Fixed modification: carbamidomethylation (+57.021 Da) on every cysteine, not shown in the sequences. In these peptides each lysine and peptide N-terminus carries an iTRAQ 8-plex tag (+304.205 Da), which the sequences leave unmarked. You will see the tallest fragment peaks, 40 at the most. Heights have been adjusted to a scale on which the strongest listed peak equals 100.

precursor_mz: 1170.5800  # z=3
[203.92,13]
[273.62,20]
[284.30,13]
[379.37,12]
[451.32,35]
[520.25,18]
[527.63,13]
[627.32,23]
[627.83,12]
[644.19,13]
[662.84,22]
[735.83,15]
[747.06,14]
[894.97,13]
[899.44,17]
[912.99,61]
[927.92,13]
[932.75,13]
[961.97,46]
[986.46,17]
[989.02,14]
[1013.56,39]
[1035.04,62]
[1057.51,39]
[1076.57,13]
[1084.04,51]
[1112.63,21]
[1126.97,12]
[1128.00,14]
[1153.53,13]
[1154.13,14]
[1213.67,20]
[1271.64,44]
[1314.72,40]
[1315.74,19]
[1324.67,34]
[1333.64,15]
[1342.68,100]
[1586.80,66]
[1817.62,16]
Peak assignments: none
Candidates, best first: unassigned

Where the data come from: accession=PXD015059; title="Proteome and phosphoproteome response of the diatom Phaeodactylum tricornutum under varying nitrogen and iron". Sample: Phaeodactylum tricornutum. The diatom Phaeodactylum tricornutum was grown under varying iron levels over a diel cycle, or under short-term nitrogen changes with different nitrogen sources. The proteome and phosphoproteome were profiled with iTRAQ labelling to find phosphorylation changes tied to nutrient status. The sample: material: cells; fraction: fraction 1. Data were collected on LTQ Orbitrap Velos.